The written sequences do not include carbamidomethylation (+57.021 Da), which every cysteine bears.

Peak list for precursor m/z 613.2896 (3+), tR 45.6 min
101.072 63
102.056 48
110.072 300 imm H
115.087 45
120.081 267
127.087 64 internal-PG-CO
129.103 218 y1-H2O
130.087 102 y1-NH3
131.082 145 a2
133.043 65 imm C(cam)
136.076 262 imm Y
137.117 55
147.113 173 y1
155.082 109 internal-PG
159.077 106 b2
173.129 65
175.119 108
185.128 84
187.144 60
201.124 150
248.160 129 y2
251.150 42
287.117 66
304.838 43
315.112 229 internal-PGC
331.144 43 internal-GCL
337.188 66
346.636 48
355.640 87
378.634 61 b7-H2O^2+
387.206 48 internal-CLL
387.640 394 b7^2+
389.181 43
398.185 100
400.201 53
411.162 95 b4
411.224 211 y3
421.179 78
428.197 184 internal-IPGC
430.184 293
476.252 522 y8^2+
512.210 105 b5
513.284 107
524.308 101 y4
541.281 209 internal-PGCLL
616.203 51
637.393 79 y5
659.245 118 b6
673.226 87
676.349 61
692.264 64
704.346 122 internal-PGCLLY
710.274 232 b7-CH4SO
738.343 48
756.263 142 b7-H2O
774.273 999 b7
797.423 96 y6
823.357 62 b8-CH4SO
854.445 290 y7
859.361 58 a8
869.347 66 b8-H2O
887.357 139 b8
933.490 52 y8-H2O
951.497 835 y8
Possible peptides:
1. TGDHTM[Oxidation]DIPGCLLYTK (0.99)
PTMs: oxidation on M6 | Molecular formula: C78H124N20O27S2 | Calculated mass: 1836.8386 Da | Precursor error: +4.5 ppm | Intensity explained: 76% | From protein: Queuine tRNA-ribosyltransferase accessory subunit 2 (QTRT2, Q9H974) | Taxon: Homo sapiens | Neutral mass: 1836.847 Da

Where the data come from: The origin of the sample is Homo sapiens. The sample: strain: HEK293; material: cells; method: SILAC labelling; fraction: 03. Peptides were generated by digestion with trypsin. These are HCD spectra.